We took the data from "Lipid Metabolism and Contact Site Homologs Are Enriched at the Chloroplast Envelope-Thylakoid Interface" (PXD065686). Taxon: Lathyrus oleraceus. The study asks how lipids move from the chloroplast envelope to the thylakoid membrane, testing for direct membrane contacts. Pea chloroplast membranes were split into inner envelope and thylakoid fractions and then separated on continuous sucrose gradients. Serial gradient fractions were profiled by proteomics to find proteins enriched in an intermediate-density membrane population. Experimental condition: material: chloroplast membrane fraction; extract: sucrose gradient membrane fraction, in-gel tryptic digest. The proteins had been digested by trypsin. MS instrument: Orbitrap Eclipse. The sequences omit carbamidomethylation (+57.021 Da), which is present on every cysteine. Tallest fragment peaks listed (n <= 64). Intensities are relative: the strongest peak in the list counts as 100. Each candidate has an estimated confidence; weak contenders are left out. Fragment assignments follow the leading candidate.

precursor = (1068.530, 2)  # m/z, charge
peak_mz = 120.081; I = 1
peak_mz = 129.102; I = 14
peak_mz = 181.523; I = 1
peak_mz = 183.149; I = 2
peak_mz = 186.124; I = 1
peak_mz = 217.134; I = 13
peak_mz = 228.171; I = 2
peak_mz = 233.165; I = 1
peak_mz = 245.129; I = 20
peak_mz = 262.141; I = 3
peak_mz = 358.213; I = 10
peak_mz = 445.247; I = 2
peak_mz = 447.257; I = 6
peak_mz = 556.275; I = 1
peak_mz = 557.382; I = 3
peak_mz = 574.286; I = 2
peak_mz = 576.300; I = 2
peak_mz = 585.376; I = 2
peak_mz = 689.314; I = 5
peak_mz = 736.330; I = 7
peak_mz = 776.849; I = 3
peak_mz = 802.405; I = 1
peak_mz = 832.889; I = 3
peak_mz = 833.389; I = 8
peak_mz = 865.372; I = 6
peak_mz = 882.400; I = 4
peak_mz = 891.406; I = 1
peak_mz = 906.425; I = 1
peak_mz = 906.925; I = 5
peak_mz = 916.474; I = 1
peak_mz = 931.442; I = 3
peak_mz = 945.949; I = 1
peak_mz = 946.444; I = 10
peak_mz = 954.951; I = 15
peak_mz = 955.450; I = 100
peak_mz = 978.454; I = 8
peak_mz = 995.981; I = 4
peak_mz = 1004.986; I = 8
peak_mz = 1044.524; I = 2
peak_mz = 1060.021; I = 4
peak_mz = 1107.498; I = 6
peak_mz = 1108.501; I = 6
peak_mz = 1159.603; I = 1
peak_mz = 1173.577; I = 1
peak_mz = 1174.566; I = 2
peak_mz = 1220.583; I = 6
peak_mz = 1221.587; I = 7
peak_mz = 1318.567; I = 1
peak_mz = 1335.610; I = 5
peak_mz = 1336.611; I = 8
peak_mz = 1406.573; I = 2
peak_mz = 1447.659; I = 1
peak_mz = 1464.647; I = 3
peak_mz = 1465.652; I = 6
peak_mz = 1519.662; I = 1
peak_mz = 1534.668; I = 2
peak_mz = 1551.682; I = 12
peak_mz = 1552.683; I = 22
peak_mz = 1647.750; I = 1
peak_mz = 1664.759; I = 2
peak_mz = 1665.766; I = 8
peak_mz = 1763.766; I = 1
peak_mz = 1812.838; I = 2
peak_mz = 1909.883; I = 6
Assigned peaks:
262.14  y2 +DK
447.26  y4 +GK
576.30  y5 +E
736.33  y6 +C
865.37  y7 +E
978.45  y8 +L
1107.50  y9 +E
1220.58  y10 +L
1335.61  y11 +D
1464.65  y12 +E
1551.68  y13 +S
1664.76  y14 +I
832.89  y14++
906.43  y15++ +F
954.95  y16++ +P
228.17  b2 +KV
585.38  b5 +PFI
916.47  b8 +SED
129.10  y1-H2O
1534.67  y13-NH3
1647.75  y14-NH3
945.95  y16-H2O++
946.44  y16-NH3++
557.38  a5
1060.02  p-NH3++
358.21  int PFI
445.25  int PFIS
574.29  int PFISE
689.31  int PFISED
120.08  imm. F
1108.50  y9 iso1
1221.59  y10 iso1
1336.61  y11 iso1
Possible sequences:
* KVPFISEDLELECEGKDK, probability 99%
Modified residues: only the fixed ones
Chemical formula: C93H150N22O33S
Calculated mass: 2135.0456 Da
Matched intensity: 42%
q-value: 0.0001
Measured neutral mass: 2135.045 Da
Order not shown by the fragments: K1-V2, G15-K16, D17-K18